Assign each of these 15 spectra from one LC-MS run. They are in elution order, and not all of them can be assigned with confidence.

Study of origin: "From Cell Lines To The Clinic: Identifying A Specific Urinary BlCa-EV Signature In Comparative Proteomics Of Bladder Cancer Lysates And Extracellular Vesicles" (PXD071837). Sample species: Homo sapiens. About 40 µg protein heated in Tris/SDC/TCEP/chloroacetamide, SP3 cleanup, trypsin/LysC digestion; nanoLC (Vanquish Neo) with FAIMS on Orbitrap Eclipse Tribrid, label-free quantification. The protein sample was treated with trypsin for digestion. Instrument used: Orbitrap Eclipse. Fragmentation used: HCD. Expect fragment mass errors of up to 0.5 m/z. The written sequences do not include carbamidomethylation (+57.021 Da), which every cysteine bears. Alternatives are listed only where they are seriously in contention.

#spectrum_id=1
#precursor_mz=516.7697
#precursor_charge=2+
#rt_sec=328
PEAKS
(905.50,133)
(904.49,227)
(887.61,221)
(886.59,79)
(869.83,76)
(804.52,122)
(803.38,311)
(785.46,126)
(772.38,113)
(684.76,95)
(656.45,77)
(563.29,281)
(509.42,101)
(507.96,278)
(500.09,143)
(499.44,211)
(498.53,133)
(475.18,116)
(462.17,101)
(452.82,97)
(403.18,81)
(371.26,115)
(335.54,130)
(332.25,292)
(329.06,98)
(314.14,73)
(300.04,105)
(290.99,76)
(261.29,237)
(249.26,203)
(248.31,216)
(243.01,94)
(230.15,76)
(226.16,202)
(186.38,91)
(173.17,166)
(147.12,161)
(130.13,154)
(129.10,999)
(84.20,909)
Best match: KTEEAAAANK - 99%
Modified residues: none; Molecular formula: C42H73N13O17; Matched intensity: 44%
Peak labels:
129.10	y1-H2O
147.12	y1
230.15	b2
261.29	y2
314.14	y3-H2O
332.25	y3
403.18	y4
452.82	y9(2+)
507.96	precursor-H2O(2+)
656.45	y7-H2O
772.38	b8
803.38	y8
804.52	y8 13C
904.49	y9
905.50	y9 13C

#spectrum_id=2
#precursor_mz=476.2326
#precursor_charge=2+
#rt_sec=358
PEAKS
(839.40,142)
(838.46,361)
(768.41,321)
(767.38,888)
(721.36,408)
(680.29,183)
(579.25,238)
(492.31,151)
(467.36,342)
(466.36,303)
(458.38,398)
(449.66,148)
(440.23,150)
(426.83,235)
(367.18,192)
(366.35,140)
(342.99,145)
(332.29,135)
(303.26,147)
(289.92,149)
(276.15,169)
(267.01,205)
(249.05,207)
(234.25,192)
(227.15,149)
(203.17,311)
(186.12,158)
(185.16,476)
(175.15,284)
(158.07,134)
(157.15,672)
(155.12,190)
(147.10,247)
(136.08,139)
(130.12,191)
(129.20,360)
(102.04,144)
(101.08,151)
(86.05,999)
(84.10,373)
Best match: LASTSCGQK - 99%
Modified residues: only the fixed ones; Molecular formula: C37H66N12O15S; Matched intensity: 41%
Peak labels:
129.20	y1-H2O
147.10	y1
157.15	a2
185.16	b2
332.29	y3
467.36	precursor-H2O(2+)
492.31	y4
579.25	y5
680.29	y6
767.38	y7
768.41	y7 13C
838.46	y8
839.40	y8 13C

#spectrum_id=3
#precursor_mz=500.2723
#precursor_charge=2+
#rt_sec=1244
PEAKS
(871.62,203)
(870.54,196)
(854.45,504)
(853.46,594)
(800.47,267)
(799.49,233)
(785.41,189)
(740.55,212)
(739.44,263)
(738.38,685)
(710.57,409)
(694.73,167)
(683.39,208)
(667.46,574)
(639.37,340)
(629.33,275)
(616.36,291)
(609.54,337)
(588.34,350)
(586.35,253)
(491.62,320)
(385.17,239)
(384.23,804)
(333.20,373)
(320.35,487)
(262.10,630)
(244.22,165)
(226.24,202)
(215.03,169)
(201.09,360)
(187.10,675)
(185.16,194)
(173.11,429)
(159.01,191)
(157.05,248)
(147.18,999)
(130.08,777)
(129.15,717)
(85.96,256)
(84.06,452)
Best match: RLNPWADK - 99%
Modified residues: none; Molecular formula: C45H70N14O12; Matched intensity: 45%
Peak labels:
129.15	a1
147.18	y1
159.01	Imm-W
244.22	y2-H2O
262.10	y2
333.20	y3
384.23	b3
385.17	b3 13C
491.62	precursor-H2O(2+)
616.36	y5
667.46	b5
738.38	b6
739.44	b6 13C
853.46	b7

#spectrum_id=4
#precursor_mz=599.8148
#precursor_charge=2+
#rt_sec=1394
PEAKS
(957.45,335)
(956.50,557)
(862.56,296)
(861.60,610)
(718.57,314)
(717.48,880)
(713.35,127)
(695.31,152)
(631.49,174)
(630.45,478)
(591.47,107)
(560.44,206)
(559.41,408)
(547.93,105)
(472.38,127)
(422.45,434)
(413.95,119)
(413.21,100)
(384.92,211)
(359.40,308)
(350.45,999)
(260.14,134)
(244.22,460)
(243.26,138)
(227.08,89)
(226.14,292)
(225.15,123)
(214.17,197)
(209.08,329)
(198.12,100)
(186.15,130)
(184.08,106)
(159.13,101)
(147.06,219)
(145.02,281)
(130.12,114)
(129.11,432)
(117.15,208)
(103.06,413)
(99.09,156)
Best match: NKPNDWTVPK - 90%
Modified residues: none; Molecular formula: C54H83N15O16; Matched intensity: 30%
Peak labels:
129.11	y1-H2O
147.06	y1
159.13	Imm-W
225.15	b2-H2O
226.14	b2-NH3 or y2-H2O
243.26	b2
244.22	y2
630.45	y5
631.49	y5 13C
956.50	y8
957.45	y8 13C

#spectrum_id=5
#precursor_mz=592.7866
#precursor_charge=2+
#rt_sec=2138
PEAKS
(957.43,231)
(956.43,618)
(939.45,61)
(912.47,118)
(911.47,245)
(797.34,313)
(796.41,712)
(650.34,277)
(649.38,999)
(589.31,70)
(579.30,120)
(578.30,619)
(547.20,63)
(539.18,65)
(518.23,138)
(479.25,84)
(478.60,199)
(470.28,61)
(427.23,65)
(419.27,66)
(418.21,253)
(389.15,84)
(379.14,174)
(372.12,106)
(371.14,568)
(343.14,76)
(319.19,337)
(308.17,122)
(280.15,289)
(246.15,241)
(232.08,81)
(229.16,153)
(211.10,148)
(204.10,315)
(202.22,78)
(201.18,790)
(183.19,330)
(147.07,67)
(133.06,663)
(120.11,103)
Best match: CLSSMSTALSK - 90%
Modified residues: only the fixed ones; Molecular formula: C47H85N13O18S2; Matched intensity: 18%
Peak labels:
133.06	a1
147.07	y1
246.15	a2
343.14	b3-H2O
418.21	y4
419.27	y4 13C
589.31	y6-NH3
911.47	y9
912.47	y9 13C

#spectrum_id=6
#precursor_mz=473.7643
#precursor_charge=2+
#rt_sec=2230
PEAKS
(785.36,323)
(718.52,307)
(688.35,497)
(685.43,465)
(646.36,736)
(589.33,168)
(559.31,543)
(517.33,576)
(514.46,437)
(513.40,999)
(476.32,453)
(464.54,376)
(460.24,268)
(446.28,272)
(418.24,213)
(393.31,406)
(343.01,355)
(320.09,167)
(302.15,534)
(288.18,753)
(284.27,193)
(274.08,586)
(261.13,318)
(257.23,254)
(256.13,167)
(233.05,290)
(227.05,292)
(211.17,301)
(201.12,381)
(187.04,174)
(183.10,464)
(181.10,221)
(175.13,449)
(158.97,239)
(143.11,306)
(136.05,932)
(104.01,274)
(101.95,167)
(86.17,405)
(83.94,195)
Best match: EVEITSLR - 99%
Modified residues: none; Molecular formula: C40H71N11O15; Matched intensity: 24%
Peak labels:
86.17	Imm-L/I
101.95	a1
175.13	y1
201.12	a2
211.17	b2-H2O
288.18	y2
464.54	precursor-H2O(2+)
476.32	y4
589.33	y5
718.52	y6

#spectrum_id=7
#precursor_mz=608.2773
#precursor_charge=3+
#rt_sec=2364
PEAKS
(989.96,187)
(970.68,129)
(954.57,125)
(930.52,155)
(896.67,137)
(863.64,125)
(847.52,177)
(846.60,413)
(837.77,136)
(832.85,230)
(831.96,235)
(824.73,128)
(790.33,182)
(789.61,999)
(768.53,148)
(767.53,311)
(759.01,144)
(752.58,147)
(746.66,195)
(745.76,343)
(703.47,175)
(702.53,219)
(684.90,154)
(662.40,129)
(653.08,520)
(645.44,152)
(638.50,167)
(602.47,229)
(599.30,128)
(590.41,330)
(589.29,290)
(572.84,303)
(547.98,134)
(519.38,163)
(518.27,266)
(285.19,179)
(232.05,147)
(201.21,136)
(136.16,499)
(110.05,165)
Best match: MNSGECLGNVVSDERR - 90%
Modified residues: only the fixed ones; Molecular formula: C70H119N25O28S2; Matched intensity: 34%
Peak labels:
572.84	y10(2+)
602.47	precursor-H2O(3+)
653.08	y11(2+)
662.40	y5
745.76	y13(2+)
789.61	y14(2+)
824.73	b15(2+)
846.60	y15(2+)

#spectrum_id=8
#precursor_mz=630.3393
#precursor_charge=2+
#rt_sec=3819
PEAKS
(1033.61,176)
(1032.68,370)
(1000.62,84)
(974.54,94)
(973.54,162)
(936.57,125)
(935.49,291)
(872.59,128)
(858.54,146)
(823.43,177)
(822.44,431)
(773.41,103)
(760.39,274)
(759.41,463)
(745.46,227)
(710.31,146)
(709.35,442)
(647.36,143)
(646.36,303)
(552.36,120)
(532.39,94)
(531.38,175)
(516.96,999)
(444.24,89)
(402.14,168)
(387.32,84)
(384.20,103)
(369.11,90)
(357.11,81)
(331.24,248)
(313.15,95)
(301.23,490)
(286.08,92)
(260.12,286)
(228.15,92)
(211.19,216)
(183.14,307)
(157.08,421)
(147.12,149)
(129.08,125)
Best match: ERTKVEEVNR - 95%
Modified residues: none; Molecular formula: C51H90N18O19; Matched intensity: 17%
Peak labels:
157.08	y1-H2O
286.08	b2
369.11	b3-H2O
387.32	b3
646.36	y5
647.36	y5 13C
745.46	y6
872.59	b7

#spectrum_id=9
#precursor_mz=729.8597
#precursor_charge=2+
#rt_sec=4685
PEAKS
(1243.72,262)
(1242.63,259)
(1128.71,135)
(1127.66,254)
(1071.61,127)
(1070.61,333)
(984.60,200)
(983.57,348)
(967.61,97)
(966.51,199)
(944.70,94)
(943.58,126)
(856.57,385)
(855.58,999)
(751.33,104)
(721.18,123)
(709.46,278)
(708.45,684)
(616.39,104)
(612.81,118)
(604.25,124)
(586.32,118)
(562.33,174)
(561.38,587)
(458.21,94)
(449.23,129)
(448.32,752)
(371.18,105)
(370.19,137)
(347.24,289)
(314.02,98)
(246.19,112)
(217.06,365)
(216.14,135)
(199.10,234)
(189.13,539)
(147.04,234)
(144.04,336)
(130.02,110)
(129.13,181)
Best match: GDGYVDTESKFLK - 65%; or YYMSARHMALSK at M+1 - 15%
Peak labels, taking the likeliest candidate:
129.13	y1-H2O
147.04	y1
604.25	y5-H2O
708.45	b7
709.46	b7 13C
721.18	precursor-H2O(2+)
751.33	y6

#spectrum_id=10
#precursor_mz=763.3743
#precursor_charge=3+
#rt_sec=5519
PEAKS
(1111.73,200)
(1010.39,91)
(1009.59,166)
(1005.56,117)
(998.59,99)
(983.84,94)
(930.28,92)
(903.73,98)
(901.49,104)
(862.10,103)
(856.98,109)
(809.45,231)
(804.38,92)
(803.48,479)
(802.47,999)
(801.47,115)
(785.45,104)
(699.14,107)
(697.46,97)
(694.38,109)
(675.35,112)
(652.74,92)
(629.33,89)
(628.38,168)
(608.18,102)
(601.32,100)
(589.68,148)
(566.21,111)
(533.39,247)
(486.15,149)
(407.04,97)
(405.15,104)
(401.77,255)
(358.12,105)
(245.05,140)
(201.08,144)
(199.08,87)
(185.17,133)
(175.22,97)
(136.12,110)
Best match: DELQLYGDAPGEVVPSGESGLR - 90%
Modified residues: none; Molecular formula: C98H154N26O37; Matched intensity: 46%
Peak labels:
136.12	Imm-Y
175.22	y1
245.05	b2
358.12	b3
401.77	y8(2+)
486.15	b4
601.32	y6-NH3
694.38	b13(2+)
785.45	y8-NH3
802.47	y8
803.48	y8 13C
901.49	y9
1005.56	b9

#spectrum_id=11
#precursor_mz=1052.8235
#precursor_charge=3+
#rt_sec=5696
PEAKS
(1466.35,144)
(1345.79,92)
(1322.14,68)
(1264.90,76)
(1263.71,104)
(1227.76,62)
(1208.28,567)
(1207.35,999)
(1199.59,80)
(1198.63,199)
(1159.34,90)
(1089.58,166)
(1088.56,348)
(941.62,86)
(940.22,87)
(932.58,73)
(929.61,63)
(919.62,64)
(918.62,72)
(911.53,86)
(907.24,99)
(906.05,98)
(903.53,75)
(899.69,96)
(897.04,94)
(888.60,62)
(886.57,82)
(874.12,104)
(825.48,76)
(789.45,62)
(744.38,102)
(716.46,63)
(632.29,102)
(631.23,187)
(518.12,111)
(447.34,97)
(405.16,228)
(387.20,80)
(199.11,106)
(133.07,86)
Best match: LLCEDLPGTEDFVGHQGTVPSDNIDSQGR - 90%
Modified residues: only the fixed ones; Molecular formula: C132H206N38O50S; Matched intensity: 48%
Peak labels:
199.11	a2
387.20	b3
447.34	y4
631.23	b5
632.29	b5 13C
716.46	a6
744.38	b6
789.45	y7
825.48	y16-H2O(2+)
886.57	y8-H2O
1088.56	y10
1089.58	y10 13C
1207.35	y23(2+)
1263.71	y24(2+)
1345.79	y13

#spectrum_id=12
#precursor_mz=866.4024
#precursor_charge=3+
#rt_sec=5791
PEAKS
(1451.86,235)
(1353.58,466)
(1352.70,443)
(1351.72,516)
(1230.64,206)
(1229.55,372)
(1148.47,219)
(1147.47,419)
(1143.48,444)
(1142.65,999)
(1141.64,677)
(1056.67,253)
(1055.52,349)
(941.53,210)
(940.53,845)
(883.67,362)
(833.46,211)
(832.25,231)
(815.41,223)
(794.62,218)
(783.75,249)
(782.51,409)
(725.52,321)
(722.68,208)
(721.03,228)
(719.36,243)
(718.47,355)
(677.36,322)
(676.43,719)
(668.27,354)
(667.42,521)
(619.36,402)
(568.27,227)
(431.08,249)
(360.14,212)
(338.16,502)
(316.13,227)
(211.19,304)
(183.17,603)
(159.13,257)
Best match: SATCAQVNWEVPLSNGTDVTEYR - 99%
Modified residues: only the fixed ones; Molecular formula: C110H169N31O40S; Matched intensity: 48%
Peak labels:
338.16	y2
568.27	y4
619.36	b6
667.42	y5
676.43	y12(2+)
718.47	b7
782.51	y6
815.41	b8-NH3
883.67	y15(2+)
940.53	y8
941.53	y8 13C
1141.64	y10
1147.47	b10
1148.47	b10 13C
1351.72	y12
1352.70	y12 13C

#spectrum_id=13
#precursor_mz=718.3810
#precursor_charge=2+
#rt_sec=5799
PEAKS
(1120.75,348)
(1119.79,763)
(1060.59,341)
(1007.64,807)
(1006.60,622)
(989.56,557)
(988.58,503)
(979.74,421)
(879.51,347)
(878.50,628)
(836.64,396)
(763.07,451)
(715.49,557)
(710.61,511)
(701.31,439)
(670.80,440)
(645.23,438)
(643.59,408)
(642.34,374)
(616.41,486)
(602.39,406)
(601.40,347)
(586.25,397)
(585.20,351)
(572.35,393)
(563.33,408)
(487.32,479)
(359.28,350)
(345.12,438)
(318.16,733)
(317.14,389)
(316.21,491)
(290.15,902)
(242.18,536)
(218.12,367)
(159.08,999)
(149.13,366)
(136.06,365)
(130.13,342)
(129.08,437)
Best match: no peptide assigned

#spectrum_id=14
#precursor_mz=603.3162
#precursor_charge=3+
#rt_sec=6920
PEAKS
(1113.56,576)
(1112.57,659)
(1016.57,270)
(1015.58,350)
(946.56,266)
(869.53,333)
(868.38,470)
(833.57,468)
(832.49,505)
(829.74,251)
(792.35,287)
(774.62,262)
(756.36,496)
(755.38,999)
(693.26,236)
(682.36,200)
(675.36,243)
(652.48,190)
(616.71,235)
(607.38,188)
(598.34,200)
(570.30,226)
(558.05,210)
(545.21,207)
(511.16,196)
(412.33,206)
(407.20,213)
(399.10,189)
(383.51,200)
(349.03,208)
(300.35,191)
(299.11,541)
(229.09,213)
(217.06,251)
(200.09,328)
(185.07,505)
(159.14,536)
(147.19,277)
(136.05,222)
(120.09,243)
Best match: QEPGADFSLVAPGLPPGR - 60%; or AYLESEVAISEELVQK - 20%
Peak labels, taking the likeliest candidate:
120.09	Imm-F
412.33	b4
570.30	a6
598.34	b6
675.36	y7-H2O
693.26	y7
832.49	b8

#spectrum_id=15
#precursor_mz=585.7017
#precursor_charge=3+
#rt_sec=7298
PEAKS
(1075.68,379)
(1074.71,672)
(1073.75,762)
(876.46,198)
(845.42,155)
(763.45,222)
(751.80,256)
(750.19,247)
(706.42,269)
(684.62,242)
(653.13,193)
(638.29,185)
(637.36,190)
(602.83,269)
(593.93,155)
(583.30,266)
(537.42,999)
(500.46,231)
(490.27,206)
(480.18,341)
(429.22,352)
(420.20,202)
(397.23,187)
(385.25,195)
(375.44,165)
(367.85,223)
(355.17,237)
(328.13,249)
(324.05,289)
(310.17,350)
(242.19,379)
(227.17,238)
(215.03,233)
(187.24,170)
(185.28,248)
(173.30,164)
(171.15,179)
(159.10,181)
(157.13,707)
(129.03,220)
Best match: LLLLLPSLRFITAER - 45%
Peak labels:
157.13	y1-H2O
227.17	b2
397.23	y10(3+)